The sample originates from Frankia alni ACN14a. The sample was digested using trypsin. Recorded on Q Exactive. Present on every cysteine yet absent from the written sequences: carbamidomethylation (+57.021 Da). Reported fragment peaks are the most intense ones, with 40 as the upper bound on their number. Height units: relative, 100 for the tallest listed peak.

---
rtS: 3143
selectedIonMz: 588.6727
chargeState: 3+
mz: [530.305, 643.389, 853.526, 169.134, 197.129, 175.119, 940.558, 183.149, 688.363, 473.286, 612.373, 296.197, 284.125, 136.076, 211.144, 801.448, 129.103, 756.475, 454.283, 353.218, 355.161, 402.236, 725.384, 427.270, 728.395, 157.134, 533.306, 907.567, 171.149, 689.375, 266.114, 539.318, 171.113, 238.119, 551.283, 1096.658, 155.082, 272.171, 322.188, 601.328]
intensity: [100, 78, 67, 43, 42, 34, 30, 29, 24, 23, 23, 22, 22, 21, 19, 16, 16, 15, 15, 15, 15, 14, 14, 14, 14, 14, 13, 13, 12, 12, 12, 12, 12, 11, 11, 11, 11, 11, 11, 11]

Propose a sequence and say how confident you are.
ETAAPVVGVSPIIGGAAVR
How sure: very strong, 99%

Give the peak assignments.
y1 = 175.119 | y5 = 473.286 | y6 = 530.305 | y7 = 643.389 | y8 = 756.475 | y9 = 853.526 | y9++ = 427.270 | y10 = 940.558 | y12 = 1096.658 | b8 = 725.384 | b3-H2O = 284.125 | b4-H2O = 355.161 | b6-H2O = 551.283 | PV-CO internal = 169.134 | IG internal = 171.113 | PI-CO internal = 183.149 | PV internal = 197.129 | PI internal = 211.144 | PVV internal = 296.197 | PVVG internal = 353.218 | PVVGVS internal = 539.318

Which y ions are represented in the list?
y1, y5, y6, y7, y8, y9, y10 and y12.